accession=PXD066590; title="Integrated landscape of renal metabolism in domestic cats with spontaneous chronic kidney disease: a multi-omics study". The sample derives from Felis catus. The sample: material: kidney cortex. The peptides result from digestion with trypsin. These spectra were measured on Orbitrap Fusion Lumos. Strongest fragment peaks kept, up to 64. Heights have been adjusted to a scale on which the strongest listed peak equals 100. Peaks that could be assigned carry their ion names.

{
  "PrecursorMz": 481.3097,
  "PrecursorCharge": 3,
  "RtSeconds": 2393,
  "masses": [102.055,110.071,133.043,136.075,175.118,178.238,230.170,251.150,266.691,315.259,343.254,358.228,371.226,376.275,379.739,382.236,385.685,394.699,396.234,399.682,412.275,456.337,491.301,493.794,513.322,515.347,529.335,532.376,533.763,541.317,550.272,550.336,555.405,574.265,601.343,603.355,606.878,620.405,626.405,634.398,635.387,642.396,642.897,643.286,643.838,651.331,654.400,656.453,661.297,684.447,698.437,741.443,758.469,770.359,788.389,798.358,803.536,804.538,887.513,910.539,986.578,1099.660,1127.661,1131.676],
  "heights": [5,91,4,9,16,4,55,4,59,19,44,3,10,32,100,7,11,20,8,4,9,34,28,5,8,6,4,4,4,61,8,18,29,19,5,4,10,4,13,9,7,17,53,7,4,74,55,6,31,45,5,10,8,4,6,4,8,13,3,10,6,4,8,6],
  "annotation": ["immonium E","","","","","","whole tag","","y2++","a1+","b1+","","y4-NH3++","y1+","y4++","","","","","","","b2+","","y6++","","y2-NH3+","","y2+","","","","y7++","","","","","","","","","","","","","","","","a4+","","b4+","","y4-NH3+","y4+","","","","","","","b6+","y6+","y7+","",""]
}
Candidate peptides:
1) (tmt)-IIEVPERK(tmt) [0.65]
2) (tmt)-IIVEPERK(tmt) [0.30]
The peaks leave doubt about the order of one residue pair.
Measured neutral mass: 1440.907 Da